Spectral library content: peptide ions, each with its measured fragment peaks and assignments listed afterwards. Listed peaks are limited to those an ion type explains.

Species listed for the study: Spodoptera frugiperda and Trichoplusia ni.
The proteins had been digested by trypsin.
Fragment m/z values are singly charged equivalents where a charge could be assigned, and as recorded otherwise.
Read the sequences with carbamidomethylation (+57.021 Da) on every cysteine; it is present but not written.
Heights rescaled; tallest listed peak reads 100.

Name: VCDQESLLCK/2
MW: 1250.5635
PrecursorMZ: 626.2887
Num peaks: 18
129.103 6 y1-H2O
133.043 9 imm C(cam)
147.112 4 y1
232.112 11 a2
260.107 20 b2
276.065 18 internal-CD
307.144 46 y2
375.135 6 b3
404.127 6 internal-CDQ
420.226 7 y3
533.306 6 y4
576.761 18 y9++
617.290 7 p-H2O++
620.345 23 y5
749.388 19 y6
877.447 22 y7
992.474 100 y8
1152.494 24 y9
Confidence: near certain

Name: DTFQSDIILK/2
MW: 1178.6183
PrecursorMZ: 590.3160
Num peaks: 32
120.081 79 imm F
129.103 5 y1-H2O
130.087 6 y1-NH3
147.113 15 y1
189.087 40 a2
199.071 13 b2-H2O
201.123 4 internal-DI-CO
217.082 24 b2
229.119 3 internal-DI
242.187 3 y2-H2O
260.197 26 y2
276.135 23 internal-FQ
316.151 17 internal-SDI
331.125 5 internal-QSD
342.205 3 internal-DII
346.140 21 b3-H2O
363.168 3 internal-FQS
364.153 3 b3
373.281 21 y3
399.742 6 y7-H2O++
429.235 14 internal-SDII
444.211 10 internal-QSDI
473.278 3 y8-H2O++
478.193 5 internal-FQSD
486.365 16 y4
601.393 11 y5
688.425 100 y6
798.472 9 y7-H2O
799.459 49 y7-NH3
816.484 76 y7
946.523 3 y8-NH3
963.552 67 y8
Confidence: near certain

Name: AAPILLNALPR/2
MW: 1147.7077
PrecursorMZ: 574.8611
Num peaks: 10
175.119 10 y1
240.135 8 b3
272.172 9 y2
324.227 19 internal-PIL
353.221 7 b4
570.338 39 y5
683.423 46 y6
796.508 100 y7
909.588 20 y8
1006.642 77 y9
Confidence: near certain

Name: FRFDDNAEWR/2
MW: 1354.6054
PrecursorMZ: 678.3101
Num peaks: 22
120.081 2 imm F
158.092 1 y1-NH3
159.092 2 imm W
175.119 4 y1
287.150 4 b2-NH3
304.176 1 b2
344.173 2 y2-NH3
361.198 11 y2
566.272 4 b4
675.321 8 y5
681.300 7 b5
790.347 4 y6
795.344 1 b6
866.379 2 b7
905.380 3 y7
967.429 5 a8
995.422 15 b8
1153.513 1 a9
1181.510 1 b9
1191.522 3 y9-NH3
1208.551 1 y9
1355.614 100 p
Confidence: near certain

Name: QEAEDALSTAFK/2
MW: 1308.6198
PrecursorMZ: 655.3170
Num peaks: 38
120.080 13 imm F
129.103 13 y1-H2O
130.086 12 y1-NH3
147.113 25 y1
155.082 4 internal-TA-H2O
173.092 10 internal-TA
201.087 27 internal-EA
230.114 33 a2
240.098 23 b2-H2O
241.082 28 b2-NH3
245.078 4 internal-ED
258.109 25 b2
294.181 36 y2
298.103 12 internal-AED-H2O
311.135 9 b3-H2O
312.119 32 b3-NH3
316.115 27 internal-AED
329.145 9 b3
365.218 26 y3
387.149 5 internal-AEDA
441.165 4 b4-NH3
466.269 28 y4
553.299 77 y5
555.201 16 b5-H2O
556.189 22 b5-NH3
626.241 15 b6-H2O
627.230 12 b6-NH3
666.382 49 y6
737.421 56 y7
739.326 19 b7-H2O
826.361 4 b8-H2O
852.448 100 y8
927.409 3 b9-H2O
963.475 19 y9-H2O
981.488 45 y9
998.444 16 b10-H2O
1052.527 93 y10
1181.581 13 y11
Confidence: near certain